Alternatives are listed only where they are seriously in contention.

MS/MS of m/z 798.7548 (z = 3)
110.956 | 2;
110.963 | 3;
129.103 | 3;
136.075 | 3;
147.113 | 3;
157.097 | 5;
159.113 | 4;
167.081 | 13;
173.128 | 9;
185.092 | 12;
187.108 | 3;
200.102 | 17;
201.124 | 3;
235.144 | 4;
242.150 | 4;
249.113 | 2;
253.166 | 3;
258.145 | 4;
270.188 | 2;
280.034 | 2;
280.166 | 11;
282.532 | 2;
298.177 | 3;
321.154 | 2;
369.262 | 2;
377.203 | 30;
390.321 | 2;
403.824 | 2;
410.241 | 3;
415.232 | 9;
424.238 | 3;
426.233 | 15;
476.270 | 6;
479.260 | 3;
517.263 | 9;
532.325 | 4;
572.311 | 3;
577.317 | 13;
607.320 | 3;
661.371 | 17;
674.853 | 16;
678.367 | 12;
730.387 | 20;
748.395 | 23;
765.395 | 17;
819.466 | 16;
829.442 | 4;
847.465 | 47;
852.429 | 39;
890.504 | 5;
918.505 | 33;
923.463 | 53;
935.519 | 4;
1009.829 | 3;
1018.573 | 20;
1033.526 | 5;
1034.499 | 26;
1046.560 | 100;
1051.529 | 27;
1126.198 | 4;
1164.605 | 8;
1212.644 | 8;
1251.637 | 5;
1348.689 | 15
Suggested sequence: LRVYESVAQPSIQASSTTVTEK (0.99)
Mods: none
Cleavages seen: 19 of 21
Order not fixed by the main ion series: L1-R2, T20-E21
Peak labels:
129.103  y1-H2O
136.075  imm(Y)
147.113  y1
157.097  int(PS-CO)
159.113  int(SV-CO)
167.081  int(PS-H2O)
173.128  int(SI-CO)
185.092  int(PS)
187.108  int(SV)
200.102  int(AQ)
201.124  int(SI)
242.150  int(IQ)
253.166  b2-NH3
258.145  y2-H2O
270.188  b2
280.166  int(PSI-H2O)
298.177  int(PSI)
369.262  b3
377.203  y3
415.232  b7-H2O²⁺
424.238  b7²⁺
426.233  int(QPSI)
476.270  y4
517.263  y10-H2O²⁺
532.325  b4
572.311  b10²⁺
577.317  y5
607.320  b11-NH3²⁺
661.371  b5
674.853  y13²⁺
678.367  y6
730.387  b6-H2O
748.395  b6
765.395  y7
819.466  a7
829.442  b7-H2O
847.465  b7
852.429  y8
890.504  a8
918.505  b8
923.463  y9
1033.526  y10-H2O
1034.499  y10-NH3
1046.560  b9
1051.529  y10
1164.605  y11
1212.644  b11-H2O
1251.637  y12
1348.689  y13

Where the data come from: Sample organism: Homo sapiens. Fragmented using HCD.